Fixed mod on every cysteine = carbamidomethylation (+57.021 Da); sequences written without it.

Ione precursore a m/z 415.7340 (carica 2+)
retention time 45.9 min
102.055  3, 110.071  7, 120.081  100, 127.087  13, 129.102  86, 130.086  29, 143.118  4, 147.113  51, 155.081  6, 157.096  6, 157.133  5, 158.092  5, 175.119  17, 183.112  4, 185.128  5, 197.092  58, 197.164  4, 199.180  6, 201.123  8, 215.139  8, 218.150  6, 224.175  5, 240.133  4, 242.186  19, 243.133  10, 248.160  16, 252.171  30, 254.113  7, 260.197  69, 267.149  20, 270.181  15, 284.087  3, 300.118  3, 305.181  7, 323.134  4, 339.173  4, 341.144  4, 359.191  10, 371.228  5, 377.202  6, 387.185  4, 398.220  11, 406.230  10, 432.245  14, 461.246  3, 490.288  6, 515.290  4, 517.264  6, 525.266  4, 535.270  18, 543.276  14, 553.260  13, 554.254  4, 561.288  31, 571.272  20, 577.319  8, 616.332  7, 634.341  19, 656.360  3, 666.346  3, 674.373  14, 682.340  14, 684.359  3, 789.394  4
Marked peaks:
m/z 102.055: imm. E
m/z 129.102: a1
m/z 130.086: y1-NH3
m/z 147.113: y1
m/z 157.096: b1
m/z 215.139: internal LE-CO
m/z 242.186: a2
m/z 243.133: internal LE
m/z 252.171: b2-H2O
m/z 260.197: y2
m/z 270.181: b2
m/z 371.228: a3
m/z 432.245: y4
m/z 543.276: y5-H2O
m/z 553.260: b5-H2O
m/z 561.288: y5
m/z 571.272: b5
m/z 656.360: y6-H2O
m/z 666.346: b6-H2O
m/z 674.373: y6
m/z 684.359: b6
Proposed peptide: (+27.99)-KLEGDLK 0.85
Monoisotopic mass: 829.4545 Da
Error: -1.3 ppm
Matched intensity: 49%
Bonds covered: 5 of 6
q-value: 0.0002
Precursor neutral mass: 829.453 Da

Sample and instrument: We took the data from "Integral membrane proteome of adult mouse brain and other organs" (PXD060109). Sample origin: Mus musculus. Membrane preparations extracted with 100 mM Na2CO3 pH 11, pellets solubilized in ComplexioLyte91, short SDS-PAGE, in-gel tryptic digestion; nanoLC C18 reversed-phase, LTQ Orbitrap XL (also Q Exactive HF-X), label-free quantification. Sample conditions: genotype: wild type; material: skeletal muscle; extract: integral membrane fraction (carbonate-extracted); time: adult. For digestion, trypsin was used.